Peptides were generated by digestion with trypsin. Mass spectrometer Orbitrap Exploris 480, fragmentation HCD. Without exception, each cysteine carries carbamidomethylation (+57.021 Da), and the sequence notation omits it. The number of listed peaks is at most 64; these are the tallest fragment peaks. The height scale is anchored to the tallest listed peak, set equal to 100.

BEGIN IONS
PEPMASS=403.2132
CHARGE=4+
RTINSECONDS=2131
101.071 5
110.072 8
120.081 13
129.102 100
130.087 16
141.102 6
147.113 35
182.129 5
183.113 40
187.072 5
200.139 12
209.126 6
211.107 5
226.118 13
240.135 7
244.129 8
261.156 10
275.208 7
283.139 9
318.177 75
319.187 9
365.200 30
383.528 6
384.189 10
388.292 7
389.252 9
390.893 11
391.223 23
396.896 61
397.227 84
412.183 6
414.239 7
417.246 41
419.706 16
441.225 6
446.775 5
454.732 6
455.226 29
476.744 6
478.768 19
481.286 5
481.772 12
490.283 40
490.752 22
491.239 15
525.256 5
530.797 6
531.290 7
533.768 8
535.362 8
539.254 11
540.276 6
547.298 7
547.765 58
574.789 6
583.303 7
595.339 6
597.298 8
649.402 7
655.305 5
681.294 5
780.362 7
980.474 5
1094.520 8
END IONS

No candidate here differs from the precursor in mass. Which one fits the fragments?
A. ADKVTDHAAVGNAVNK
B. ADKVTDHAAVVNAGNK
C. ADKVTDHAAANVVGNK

ADKVTDHAAANVVGNK, option C. b and y ions with a match: 7 for A, 8 for B and 14 for C.

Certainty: 99%
Ion assignments:
m/z 110.072: Imm-H
m/z 129.102: y1-H2O
m/z 130.087: y1-NH3
m/z 147.113: y1
m/z 187.072: b2
m/z 209.126: y4++
m/z 244.129: y2-NH3
m/z 261.156: y2
m/z 318.177: y3
m/z 384.189: b7++
m/z 414.239: b4
m/z 417.246: y4
m/z 419.706: b8++
m/z 455.226: b9++
m/z 539.254: b11-NH3++
m/z 547.765: b11++
m/z 597.298: b12++
m/z 980.474: b10
m/z 1094.520: b11